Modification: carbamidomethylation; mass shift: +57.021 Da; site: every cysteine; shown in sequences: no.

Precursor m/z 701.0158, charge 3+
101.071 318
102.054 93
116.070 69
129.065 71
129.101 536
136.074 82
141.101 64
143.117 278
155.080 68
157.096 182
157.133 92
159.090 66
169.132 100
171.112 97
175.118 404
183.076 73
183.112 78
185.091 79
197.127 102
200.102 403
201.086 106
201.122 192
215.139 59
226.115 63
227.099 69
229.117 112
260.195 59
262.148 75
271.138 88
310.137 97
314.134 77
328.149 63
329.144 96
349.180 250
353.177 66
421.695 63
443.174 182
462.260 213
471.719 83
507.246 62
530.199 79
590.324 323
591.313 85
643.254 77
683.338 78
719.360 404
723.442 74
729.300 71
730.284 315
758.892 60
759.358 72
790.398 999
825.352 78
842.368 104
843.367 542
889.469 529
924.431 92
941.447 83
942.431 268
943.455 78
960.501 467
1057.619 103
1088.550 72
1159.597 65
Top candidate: SPETDAQ(+0.98)LVAQAVAEQLSSR 95%
Mods: deamidation on Q7
Precursor mass error: -3.8 ppm
Share of listed intensity explained: 74%
Bonds covered: 16 of 19
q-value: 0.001
From protein: Small ribosomal subunit protein uS3 (rpsC, Q9L0D4)
Species: Streptomyces coelicolor
Neutral mass: 2100.026 Da
Marked peaks: 101.071 Q immonium | 102.054 E immonium | 143.117 internal VA-CO | 157.096 a2 | 171.112 internal VA | 175.118 y1 | 183.112 internal LS-H2O | 185.091 b2 | 200.102 internal AQ | 201.086 internal AQ(+0.98) | 201.122 internal LS | 227.099 internal PE | 262.148 y2 | 271.138 internal AQA | 310.137 internal PET-H2O | 314.134 b3 | 328.149 internal PET | 329.144 internal AEQ | 349.180 y3 | 443.174 internal PETD | 462.260 y4 | 530.199 b5 | 590.324 y5 | 643.254 internal PETDAQ(+0.98) | 719.360 y6 | 730.284 b7 | 790.398 y7 | 825.352 b8-H2O | 843.367 b8 | 889.469 y8 | 924.431 b9-H2O | 942.431 b9 | 960.501 y9 | 1088.550 y10 | 1159.597 y11

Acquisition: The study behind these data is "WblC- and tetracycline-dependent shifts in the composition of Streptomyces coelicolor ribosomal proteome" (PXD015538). Sample: Streptomyces coelicolor A3(2). The study tests whether the antibiotic-responsive transcription factor WblC (WhiB7) changes the protein composition of ribosomes during tetracycline stress in Streptomyces coelicolor. 70S ribosome fractions from untreated wild type, tetracycline-treated wild type and tetracycline-treated ΔwblC cells were compared by label-free quantitative proteomics. Experimental condition: strain: A3(2); material: 70S ribosome fraction; genotype: wblC deletion mutant; treatment: tetracycline; dose: 0.25 µg/ml; time: 2 h. The sample was digested using trypsin. Fragmentation was carried out by HCD, with Q Exactive as the instrument.